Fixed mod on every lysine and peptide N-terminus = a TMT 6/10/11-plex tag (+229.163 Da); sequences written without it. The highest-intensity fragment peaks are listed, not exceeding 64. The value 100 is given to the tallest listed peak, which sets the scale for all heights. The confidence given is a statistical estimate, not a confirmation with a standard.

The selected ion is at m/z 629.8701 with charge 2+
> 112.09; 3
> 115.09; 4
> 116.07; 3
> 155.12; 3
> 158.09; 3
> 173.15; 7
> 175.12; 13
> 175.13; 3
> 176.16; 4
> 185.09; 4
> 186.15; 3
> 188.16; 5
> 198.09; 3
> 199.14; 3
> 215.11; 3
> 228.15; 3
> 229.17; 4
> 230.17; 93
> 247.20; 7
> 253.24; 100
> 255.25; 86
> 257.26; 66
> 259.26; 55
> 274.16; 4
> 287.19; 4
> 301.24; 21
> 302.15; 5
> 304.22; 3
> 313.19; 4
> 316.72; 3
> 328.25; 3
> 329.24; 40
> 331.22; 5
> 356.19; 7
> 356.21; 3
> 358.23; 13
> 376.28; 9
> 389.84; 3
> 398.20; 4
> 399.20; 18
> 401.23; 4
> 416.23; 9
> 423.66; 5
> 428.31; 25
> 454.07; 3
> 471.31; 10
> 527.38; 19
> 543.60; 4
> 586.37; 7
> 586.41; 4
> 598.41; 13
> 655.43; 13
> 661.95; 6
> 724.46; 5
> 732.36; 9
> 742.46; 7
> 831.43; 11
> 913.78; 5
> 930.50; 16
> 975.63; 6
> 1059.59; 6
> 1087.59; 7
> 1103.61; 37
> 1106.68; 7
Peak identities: 175.12 [y1+ +R] | 416.23 [y4+ +PSG] | 732.36 [y8+] | 831.43 [y9+ +V] | 930.50 [y10+ +V] | 329.24 [b1+ +V] | 428.31 [b2+ +V] | 527.38 [b3+ +V] | 598.41 [b4+ +A] | 655.43 [b5+ +G] | 742.46 [b6+ +S] | 158.09 [y1-NH3+] | 215.11 [y2-NH3+] | 302.15 [y3-NH3+] | 399.20 [y4-NH3+] | 724.46 [b6-H2O+] | 301.24 [a1+] | 112.09 [immonium R-NH3] | 230.17 [tag ion]
Sequences that fit:
  VVVAGSTPSGR [99%]
Modified residues: only the fixed ones
Formula: C51[13C]4H96N15[15N]O17
Monoisotopic mass: 1257.7244 Da
Matched intensity: 38%
Bonds covered: 8 of 10
Source protein: Calcium-dependent phosphotriesterase superfamily protein (KIW84_064410, A0A9D4WA56)
Stretches of unproven order: P8-G10

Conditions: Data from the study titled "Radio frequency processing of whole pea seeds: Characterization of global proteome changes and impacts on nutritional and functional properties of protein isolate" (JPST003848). Sampled organism(s): Lathyrus oleraceus subsp. oleraceus. Conditions of this sample: material: seed protein isolate. Digestion of the proteins employed trypsin. Instrument used: Q Exactive.